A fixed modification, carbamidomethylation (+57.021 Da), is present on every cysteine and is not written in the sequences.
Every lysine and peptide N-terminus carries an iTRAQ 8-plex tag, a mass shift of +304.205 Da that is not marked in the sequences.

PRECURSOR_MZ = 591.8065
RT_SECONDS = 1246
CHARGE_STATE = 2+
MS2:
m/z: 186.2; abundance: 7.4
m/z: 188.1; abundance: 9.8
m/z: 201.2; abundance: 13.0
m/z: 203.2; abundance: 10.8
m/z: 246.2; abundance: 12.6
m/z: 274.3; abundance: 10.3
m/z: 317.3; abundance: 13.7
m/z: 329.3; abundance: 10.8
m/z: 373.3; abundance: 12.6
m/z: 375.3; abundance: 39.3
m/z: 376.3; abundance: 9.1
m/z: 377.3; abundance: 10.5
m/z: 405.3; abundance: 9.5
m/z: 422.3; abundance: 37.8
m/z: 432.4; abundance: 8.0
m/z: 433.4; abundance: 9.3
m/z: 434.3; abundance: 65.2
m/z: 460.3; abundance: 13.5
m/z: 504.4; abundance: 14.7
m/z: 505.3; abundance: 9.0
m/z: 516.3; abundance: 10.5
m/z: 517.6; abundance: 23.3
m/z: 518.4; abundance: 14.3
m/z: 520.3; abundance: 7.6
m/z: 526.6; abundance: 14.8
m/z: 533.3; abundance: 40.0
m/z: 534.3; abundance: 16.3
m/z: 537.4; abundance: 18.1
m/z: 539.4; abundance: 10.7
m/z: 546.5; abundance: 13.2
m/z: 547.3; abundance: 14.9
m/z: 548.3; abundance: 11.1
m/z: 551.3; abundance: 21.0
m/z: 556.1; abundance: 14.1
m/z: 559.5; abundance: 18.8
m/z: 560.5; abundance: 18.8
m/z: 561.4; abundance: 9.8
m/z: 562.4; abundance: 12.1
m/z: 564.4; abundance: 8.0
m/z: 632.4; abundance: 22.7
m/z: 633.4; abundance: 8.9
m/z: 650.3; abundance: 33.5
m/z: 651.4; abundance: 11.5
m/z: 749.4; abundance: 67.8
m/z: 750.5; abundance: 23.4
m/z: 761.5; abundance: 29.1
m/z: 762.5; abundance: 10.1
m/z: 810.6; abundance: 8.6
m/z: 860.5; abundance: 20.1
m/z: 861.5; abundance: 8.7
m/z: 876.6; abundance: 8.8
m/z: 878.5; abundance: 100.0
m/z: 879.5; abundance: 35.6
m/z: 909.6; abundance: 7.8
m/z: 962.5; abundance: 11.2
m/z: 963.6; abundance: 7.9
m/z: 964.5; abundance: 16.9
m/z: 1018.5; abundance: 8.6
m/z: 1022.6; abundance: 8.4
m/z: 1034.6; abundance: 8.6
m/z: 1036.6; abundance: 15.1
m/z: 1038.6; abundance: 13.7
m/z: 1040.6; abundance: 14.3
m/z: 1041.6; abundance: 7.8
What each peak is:
y6^2: 375.3
y3: 422.3
b1: 434.3
b2: 533.3
b2+i: 534.3
y4: 551.3
b3: 632.4
b3+i: 633.4
y5: 650.3
y5+i: 651.4
y6: 749.4
y6+i: 750.5
b4: 761.5
b4+i: 762.5
Top candidate: EVVESCR (85%)
Calculated mass: 1181.6017 Da | Error: -2.8 ppm | Explained intensity: 38% | Backbone bonds with an ion: 4 of 6 | Protein: UDP-glucose 6-dehydrogenase (Ugdh, O70199) | Position in protein: 59-65

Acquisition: Sampled organism(s): Rattus rattus. Rat INS-1E insulinoma cells were treated with palmitate or thapsigargin over a time course (0, 4, 16, 24 h) in biological duplicate, each set labelled with iTRAQ 8-plex. The study maps the beta-cell proteome response to lipotoxicity and ER stress. Conditions of this sample: material: INS-1E insulinoma cells; strain: INS-1E. Proteins were cut into peptides with trypsin. Fragment spectra were generated by CID and measured on LTQ Orbitrap Velos. MS2 resolution: low (0.5 m/z tolerance).